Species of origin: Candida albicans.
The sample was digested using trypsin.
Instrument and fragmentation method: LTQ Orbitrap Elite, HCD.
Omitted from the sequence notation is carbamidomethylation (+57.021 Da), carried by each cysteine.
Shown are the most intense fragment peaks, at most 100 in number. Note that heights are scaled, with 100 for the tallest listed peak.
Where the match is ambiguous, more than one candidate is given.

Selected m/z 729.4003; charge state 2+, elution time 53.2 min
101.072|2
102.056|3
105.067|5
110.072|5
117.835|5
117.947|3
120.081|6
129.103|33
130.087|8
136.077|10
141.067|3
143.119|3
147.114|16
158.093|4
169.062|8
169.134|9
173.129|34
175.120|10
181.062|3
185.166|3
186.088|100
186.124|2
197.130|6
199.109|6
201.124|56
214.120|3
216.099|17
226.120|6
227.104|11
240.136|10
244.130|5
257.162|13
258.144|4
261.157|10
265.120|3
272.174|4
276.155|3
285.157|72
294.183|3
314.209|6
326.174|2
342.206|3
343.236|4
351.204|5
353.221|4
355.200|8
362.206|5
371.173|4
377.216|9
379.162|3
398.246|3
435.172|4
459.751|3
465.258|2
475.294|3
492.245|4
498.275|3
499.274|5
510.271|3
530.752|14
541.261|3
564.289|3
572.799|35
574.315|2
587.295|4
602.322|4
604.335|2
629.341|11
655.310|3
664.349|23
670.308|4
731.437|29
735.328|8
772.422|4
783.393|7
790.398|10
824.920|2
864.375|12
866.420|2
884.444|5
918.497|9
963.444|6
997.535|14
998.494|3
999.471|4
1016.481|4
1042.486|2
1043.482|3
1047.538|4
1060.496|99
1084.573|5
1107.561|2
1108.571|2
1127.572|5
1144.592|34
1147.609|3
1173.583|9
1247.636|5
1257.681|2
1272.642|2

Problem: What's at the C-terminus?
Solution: K (lysine).

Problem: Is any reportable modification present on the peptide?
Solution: No, none to report.

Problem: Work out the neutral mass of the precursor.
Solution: 1456.786 Da, where the mass equals 2 times (m/z − 1.00728).

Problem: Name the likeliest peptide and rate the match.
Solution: SLLPEKGEELTNK 0.99

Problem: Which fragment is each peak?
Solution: 147.114 y1; 261.157 y2; 362.206 y3; 475.294 y4; 604.335 y5; 790.398 y7; 918.497 y8; 459.751 y8++; 1047.538 y9; 1144.592 y10; 572.799 y10++; 1257.681 y11; 629.341 y11++; 201.124 b2; 314.209 b3; 129.103 y1-H2O; 130.087 y1-NH3; 244.130 y2-NH3; 1127.572 y10-NH3; 564.289 y10-NH3++; 173.129 a2; 355.200 internal-PEK; 541.261 internal-PEKGE; 670.308 internal-PEKGEE; 102.056 imm. E
Probably mixed in: ANVLPVENEDTTR, charge 2, m/z 729.37; its peaks: 175.120 y1; 186.088 b2; 285.157 b3; 377.216 y3; 398.246 b4; 492.245 y4; 735.328 y6; 864.375 y7; 963.444 y8; 1060.496 y9; 1173.583 y10; 1272.642 y11